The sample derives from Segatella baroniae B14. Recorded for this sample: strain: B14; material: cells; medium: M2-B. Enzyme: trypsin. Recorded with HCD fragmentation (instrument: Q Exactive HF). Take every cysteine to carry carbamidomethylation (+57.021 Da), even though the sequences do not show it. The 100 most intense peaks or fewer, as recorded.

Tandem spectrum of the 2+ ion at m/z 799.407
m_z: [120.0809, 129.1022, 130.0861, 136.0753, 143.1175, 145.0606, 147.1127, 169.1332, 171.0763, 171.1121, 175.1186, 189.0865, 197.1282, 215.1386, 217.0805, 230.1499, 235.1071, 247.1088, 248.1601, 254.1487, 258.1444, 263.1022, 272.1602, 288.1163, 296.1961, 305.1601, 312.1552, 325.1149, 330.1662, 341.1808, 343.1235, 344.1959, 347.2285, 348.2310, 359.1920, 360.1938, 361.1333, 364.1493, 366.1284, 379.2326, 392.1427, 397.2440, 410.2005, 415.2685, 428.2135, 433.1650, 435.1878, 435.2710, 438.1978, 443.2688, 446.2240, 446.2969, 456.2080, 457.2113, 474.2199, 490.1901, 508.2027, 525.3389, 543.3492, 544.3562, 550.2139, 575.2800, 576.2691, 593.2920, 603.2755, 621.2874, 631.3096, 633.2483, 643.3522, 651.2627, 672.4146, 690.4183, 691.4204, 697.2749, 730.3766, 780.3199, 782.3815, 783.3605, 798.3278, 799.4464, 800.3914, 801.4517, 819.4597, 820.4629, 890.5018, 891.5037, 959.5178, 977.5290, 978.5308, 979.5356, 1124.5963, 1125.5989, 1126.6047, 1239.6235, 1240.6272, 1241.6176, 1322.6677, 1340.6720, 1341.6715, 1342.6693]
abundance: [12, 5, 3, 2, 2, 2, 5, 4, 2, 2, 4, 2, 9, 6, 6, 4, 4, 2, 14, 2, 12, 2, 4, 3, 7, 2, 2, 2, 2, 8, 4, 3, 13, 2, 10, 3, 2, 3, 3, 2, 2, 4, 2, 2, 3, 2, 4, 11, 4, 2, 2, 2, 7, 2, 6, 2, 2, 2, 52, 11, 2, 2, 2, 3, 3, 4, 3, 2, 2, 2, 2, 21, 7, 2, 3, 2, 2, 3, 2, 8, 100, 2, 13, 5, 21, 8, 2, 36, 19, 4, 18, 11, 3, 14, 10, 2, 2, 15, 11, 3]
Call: SGITDFSAEFPVVTK
Confidence in the match: 99%
PTMs: none
Molecular formula: C73H112N16O24
Theoretical neutral mass: 1596.8035 Da
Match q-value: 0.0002
From protein: Fructan beta-(2,6)-fructosidase (sacC, D8DUL1)
Species: Segatella baroniae
Measured neutral mass: 1596.799 Da
Order taken from the database: S1-G2
Ions assigned: {"147.11": "y1", "248.16": "y2", "347.23": "y3", "446.30": "y4", "543.35": "y5", "690.42": "y6", "819.46": "y7", "890.50": "y8", "977.53": "y9", "1124.60": "y10", "1239.62": "y11", "1340.67": "y12", "145.06": "b2", "258.14": "b3", "359.19": "b4", "474.22": "b5", "621.29": "b6", "129.10": "y1-H2O", "130.09": "y1-NH3", "525.34": "y5-H2O", "801.45": "y7-H2O", "959.52": "y9-H2O", "1322.67": "y12-H2O", "341.18": "b4-H2O", "456.21": "b5-H2O", "603.28": "b6-H2O", "230.15": "a3", "446.22": "a5", "593.29": "a6", "143.12": "internal-GI-CO", "169.13": "internal-PV-CO", "171.11": "internal-GI", "189.09": "internal-TD-CO", "197.13": "internal-PV", "215.14": "internal-IT", "217.08": "internal-TD", "235.11": "internal-FS", "254.15": "internal-GIT-H2O", "263.10": "internal-DF", "272.16": "internal-GIT", "288.12": "internal-SAE", "296.20": "internal-PVV", "312.16": "internal-ITD-H2O", "330.17": "internal-ITD", "344.20": "internal-FPV", "364.15": "internal-TDF", "397.24": "internal-PVVT", "435.19": "internal-FSAE", "120.08": "Imm-F", "348.23": "y3 iso1", "360.19": "b4 iso1", "457.21": "b5-H2O iso1", "544.36": "y5 iso1", "691.42": "y6 iso1", "820.46": "y7 iso1", "891.50": "y8 iso1", "978.53": "y9 iso1", "979.54": "y9 iso2", "1125.60": "y10 iso1", "1126.60": "y10 iso2", "1240.63": "y11 iso1", "1341.67": "y12 iso1", "1342.67": "y12 iso2"}